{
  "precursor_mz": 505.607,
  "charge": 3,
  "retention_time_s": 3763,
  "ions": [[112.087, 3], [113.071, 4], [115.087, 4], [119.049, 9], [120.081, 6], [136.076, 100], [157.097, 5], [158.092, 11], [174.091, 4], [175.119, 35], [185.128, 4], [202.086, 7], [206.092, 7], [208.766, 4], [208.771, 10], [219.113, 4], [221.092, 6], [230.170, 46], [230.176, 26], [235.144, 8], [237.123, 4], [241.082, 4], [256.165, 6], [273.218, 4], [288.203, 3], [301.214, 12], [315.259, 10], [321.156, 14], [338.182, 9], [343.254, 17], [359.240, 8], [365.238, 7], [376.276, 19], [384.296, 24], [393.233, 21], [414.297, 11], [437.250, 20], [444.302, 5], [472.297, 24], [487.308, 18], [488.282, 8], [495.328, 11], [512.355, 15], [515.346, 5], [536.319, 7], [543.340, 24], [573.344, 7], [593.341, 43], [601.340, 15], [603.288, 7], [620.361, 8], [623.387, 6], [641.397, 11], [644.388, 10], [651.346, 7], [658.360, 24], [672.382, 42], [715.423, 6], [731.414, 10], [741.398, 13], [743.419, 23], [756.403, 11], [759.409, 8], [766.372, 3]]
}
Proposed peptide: (+229.16)-IEEGTYGVVYR, 0.99
Modifications: a TMT 6/10/11-plex tag on the N-terminus; Explained intensity: 52%; Bonds covered: 10 of 10; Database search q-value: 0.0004
Fragment annotation: 136.076 imm(Y) | 230.170 tag ion | 593.341 y5 | 175.119 y1 | 658.360 b4 | 472.297 b2 | 437.250 y3 | 343.254 b1 | 601.340 b3 | 321.156 y2-NH3 | 741.398 b5-H2O | 158.092 y1-NH3 | 756.403 y6 | 731.414 a5 | 315.259 a1 | 338.182 y2 | 759.409 b5 | 536.319 y4 | 573.344 a3 | 221.092 int. YG | 256.165 int. GVV | 444.302 a2 | 157.097 int. GV | 112.087 imm(R-NH3)

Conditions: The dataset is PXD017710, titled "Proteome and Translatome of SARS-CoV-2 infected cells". Source species: Homo sapiens. Conditions of this sample: run type: fraction series; material: cells; fraction: 2. Proteins were cut into peptides with trypsin. Mass spectrometer: Q Exactive HF. Fragmentation method: HCD.